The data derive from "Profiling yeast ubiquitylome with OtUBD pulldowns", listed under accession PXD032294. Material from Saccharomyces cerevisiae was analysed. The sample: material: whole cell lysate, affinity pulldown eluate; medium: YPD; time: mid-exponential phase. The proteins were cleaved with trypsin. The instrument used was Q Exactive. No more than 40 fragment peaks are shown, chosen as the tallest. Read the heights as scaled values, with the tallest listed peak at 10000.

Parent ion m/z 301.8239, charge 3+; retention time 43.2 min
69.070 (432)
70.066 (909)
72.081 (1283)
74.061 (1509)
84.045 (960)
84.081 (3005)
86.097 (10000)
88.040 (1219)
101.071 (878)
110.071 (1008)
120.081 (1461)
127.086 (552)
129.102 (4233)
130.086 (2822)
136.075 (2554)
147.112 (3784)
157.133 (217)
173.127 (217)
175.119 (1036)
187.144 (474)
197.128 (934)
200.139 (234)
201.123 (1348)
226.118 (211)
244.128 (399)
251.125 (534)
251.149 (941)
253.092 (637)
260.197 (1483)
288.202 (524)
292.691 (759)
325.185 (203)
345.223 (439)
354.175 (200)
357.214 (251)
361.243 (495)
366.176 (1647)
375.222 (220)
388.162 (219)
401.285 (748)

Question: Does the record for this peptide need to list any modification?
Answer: No, none.

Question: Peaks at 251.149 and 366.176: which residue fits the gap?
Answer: The observed gap, 115.027, agrees with the residue mass of aspartate (D), 115.027.

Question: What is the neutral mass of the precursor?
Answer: 902.450 Da, i.e. (m/z − 1.00728) × 3.

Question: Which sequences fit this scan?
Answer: LHDYDLK (95%)

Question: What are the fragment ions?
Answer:
| m/z | ion |
|---|---|
| 74.06 | y_1++ |
| 84.08 | imm K-NH3 |
| 86.10 | imm L/I |
| 88.04 | imm D |
| 110.07 | imm H |
| 129.10 | y_1-H2O |
| 130.09 | y_1-NH3 |
| 136.08 | imm Y |
| 147.11 | y_1 |
| 251.15 | b_2 |
| 253.09 | int(HD) |
| 260.20 | y_2 |
| 357.21 | y_3-H2O |
| 366.18 | b_3 |
| 375.22 | y_3 |